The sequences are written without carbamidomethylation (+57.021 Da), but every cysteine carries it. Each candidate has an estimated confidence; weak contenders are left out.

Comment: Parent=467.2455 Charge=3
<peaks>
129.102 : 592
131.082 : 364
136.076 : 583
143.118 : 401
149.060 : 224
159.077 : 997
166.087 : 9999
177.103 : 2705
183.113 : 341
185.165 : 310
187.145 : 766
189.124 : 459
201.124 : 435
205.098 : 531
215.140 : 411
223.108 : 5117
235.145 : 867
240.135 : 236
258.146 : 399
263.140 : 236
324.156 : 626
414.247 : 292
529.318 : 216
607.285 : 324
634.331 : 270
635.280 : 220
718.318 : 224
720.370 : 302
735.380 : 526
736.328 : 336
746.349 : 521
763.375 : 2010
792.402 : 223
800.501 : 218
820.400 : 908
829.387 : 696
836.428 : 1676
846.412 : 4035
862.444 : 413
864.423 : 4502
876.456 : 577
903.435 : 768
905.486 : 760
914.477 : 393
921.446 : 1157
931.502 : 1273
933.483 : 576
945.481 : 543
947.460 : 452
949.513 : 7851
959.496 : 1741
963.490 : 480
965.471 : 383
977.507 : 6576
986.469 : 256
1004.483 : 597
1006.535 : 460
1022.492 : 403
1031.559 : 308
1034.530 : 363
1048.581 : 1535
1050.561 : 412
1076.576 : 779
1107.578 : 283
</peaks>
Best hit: KERYGETLVTGF
Estimated probability: 99%
Elemental formula: C63H98N16O20
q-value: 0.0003
Protein: Probable methylcrotonoyl-CoA carboxylase beta chain, mitochondrial (mccc-2, P34385)
Stretches of unproven order: K1-E2, Y4-G5
Ions assigned: 166.087 y1 +F; 223.108 y2 +G; 324.156 y3 +T; 258.146 b2 +KE; 414.247 b3 +R; 634.331 b5 +YG; 763.375 b6 +E; 864.423 b7 +T; 977.507 b8 +L; 1076.576 b9 +V; 205.098 y2-H2O; 240.135 b2-H2O; 746.349 b6-NH3; 846.412 b7-H2O; 959.496 b8-H2O; 735.380 a6; 836.428 a7; 949.513 a8; 1048.581 a9; 131.082 int. TG-CO; 159.077 int. TG; 183.113 int. VT-H2O; 187.145 int. TL-CO; 201.124 int. VT; 215.140 int. TL; 136.076 imm(Y)

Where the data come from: This sample is of Caenorhabditis elegans origin. Conditions of this sample: strain: syp-4::ha(ie29); gfp::cosa-1(meIs8); genotype: HA-tagged SYP-4, GFP-tagged COSA-1; material: meiotic nuclei from germline; time: young adult (48 hours after L1); medium: peptone-enriched nematode growth medium with E. coli OP50; treatment: bait: anti-HA antibody (SYP-4::HA); extract: anti-HA immunoprecipitation, in-gel digestion. The protease here was chymotrypsin.